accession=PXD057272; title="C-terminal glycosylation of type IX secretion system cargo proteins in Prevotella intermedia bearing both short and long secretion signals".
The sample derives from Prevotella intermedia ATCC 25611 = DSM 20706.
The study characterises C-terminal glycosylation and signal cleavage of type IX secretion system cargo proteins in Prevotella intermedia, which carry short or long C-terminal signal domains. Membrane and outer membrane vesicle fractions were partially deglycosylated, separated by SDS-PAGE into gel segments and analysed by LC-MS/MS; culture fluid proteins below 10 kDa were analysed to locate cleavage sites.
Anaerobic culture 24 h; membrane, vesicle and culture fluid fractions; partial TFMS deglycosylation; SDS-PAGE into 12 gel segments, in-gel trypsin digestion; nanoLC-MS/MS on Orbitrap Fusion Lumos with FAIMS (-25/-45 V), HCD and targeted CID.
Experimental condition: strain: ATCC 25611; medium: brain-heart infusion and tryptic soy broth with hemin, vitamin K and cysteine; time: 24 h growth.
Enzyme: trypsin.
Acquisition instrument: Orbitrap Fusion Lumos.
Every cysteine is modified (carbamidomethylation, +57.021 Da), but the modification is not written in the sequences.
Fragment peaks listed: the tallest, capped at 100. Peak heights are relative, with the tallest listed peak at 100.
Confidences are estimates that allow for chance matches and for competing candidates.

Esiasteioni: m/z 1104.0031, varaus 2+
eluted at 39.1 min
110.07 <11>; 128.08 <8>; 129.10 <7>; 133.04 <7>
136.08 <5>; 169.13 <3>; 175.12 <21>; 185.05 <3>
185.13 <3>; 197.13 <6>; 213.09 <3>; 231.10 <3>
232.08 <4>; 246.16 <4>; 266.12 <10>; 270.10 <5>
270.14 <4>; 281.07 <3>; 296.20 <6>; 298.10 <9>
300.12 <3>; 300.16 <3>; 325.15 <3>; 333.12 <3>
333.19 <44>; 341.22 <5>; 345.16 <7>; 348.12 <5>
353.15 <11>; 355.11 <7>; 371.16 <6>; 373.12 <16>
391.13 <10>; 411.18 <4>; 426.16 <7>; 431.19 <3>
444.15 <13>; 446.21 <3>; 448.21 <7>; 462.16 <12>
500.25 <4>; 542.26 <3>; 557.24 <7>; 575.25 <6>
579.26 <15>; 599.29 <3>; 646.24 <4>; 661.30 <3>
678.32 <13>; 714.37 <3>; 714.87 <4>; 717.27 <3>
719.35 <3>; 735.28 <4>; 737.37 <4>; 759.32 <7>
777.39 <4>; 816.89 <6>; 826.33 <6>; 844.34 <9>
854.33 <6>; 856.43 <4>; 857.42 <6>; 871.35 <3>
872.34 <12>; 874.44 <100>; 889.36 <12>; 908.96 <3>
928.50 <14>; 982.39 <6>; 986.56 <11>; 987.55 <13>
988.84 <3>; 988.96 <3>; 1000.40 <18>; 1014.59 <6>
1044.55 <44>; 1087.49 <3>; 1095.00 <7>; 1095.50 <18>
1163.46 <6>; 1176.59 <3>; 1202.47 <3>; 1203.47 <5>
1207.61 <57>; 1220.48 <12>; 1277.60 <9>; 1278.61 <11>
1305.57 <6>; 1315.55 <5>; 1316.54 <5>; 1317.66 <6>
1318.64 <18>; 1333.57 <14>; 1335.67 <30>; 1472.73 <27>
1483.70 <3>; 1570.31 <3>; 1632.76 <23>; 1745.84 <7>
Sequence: ETCALCHQYGIPVVMDSAR (very strong)
PTMs: only the fixed ones | Molecular formula: C92H147N27O30S3 | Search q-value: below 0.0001 | Precursor neutral mass: 2205.992 Da | Order not shown by the fragments: E1-T2
Peak assignments: H immonium at 110.07, C(cam) immonium at 133.04, Y immonium at 136.08, int(PV-CO) at 169.13, y1 at 175.12, int(AL) at 185.13, int(PV) at 197.13, b2-H2O at 213.09, b2 at 231.10, int(CA) at 232.08, y2 at 246.16, int(HQ) at 266.12, int(CH-CO) at 270.10, int(PVV) at 296.20, int(CH) at 298.10, int(TCA) at 333.12, y3 at 333.19, int(CAL) at 345.16, b3-H2O at 373.12, b3 at 391.13, int(LCH) at 411.18, int(CHQ) at 426.16, y4-NH3 at 431.19, b4-H2O at 444.15, int(TCAL) at 446.21, y4 at 448.21, b4 at 462.16, int(PVVMD) at 542.26, b5-H2O at 557.24, b5 at 575.25, y5 at 579.26, y6-NH3 at 661.30, y6 at 678.32, b6-H2O at 717.27, b6 at 735.28, y7 at 777.39, y14^2 at 816.89, a7 at 844.34, b7-H2O at 854.33, y8-H2O at 856.43, y8-NH3 at 857.42, b7 at 872.34, y8 at 874.44, b8-H2O at 982.39, y17^2 at 988.96, b8 at 1000.40, y10 at 1044.55, precursor-H2O^2 at 1095.00, precursor-NH3^2 at 1095.50, b9 at 1163.46, b10-H2O at 1202.47, b10-H2O iso1 at 1203.47, y11 at 1207.61, b10 at 1220.48, a11 at 1305.57, b11-H2O at 1315.55, b11-NH3 at 1316.54, y12-H2O at 1317.66, y12-NH3 at 1318.64, b11 at 1333.57, y12 at 1335.67, y13 at 1472.73, y14 at 1632.76, y15 at 1745.84